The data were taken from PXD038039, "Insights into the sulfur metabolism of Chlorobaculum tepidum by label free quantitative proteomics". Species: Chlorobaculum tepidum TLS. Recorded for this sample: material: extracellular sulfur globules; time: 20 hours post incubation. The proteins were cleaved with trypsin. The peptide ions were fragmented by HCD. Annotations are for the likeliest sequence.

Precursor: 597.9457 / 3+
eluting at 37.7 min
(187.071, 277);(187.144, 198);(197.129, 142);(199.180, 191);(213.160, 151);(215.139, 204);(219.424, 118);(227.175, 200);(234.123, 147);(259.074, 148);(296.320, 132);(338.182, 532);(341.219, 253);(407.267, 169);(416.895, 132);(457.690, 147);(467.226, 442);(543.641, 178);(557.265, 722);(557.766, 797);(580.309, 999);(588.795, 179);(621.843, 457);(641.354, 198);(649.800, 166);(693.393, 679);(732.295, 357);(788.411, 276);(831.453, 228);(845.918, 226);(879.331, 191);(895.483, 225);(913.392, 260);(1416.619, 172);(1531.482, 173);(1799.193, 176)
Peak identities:
- 338.18: y2 +YR
- 467.23: y3 +E
- 580.31: y4 +L
- 693.39: y5 +L
- 895.48: y7 +TT
- 732.30: b6-H2O
- 879.33: b7-H2O
Best match: EDYRDAM(ox)TTLLEYR
Estimated confidence: very likely
Modifications: oxidation on M7; Monoisotopic mass: 1790.8145 Da; Bond coverage: 5 of 13; Protein match: Transcriptional regulator (CT1571, Q8KC55); Neutral mass: 1790.815 Da; Residues whose order the peaks leave open: E1-M7, Y13-R14